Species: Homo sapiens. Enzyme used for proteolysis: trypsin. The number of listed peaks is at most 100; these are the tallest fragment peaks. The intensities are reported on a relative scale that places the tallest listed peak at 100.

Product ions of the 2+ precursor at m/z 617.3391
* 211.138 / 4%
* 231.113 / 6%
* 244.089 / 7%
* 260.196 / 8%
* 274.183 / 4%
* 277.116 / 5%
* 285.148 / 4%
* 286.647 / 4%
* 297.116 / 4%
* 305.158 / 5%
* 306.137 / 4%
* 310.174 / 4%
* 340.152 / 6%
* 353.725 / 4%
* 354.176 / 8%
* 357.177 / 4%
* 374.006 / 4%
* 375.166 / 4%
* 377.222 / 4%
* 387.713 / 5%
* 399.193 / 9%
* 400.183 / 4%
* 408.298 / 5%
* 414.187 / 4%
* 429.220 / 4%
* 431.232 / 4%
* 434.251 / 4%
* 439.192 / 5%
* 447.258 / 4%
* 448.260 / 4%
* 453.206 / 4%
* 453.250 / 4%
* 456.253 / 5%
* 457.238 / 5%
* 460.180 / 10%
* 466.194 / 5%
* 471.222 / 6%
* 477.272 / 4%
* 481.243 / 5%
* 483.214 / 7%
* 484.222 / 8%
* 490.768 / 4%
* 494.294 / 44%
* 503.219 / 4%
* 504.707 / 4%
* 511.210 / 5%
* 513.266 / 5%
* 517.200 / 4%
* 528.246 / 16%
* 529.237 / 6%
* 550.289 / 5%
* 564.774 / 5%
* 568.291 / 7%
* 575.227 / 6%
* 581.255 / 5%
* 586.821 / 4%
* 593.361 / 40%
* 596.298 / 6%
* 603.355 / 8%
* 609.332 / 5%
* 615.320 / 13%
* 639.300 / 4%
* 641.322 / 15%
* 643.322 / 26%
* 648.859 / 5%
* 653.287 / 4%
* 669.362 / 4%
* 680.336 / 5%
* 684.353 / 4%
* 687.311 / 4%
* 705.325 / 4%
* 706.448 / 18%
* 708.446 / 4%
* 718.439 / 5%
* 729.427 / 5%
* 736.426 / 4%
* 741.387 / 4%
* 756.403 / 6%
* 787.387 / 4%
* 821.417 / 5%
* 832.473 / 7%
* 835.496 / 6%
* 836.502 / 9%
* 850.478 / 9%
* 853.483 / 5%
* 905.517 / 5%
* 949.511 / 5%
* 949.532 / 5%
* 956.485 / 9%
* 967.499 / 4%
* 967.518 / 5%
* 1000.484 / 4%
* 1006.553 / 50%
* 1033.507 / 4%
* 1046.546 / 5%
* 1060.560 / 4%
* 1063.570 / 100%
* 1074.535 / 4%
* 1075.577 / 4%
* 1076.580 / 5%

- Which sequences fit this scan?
  [+57.0215]-LGGNEIVSFLK [85%]

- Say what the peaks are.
  m/z 260.196: y2
m/z 353.725: y6^2+
m/z 357.177: internal-NEI
m/z 399.193: b4
m/z 447.258: internal-IVSF
m/z 477.272: y4-17
m/z 494.294: y4
m/z 511.210: b5-17
m/z 528.246: b5
m/z 593.361: y5
m/z 641.322: b6
m/z 706.448: y6
m/z 835.496: y7
m/z 949.532: y8
m/z 956.485: b9-18
m/z 1006.553: y9
m/z 1046.546: y10-17
m/z 1063.570: y10

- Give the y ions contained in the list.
  y2, y4, y5, y6, y7, y8, y9 and y10.

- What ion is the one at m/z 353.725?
  Peak at m/z 353.725, assigned y6^2+: the last 6 residues (IVSFLK), charge 2+.

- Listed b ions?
  b4, b5 and b6.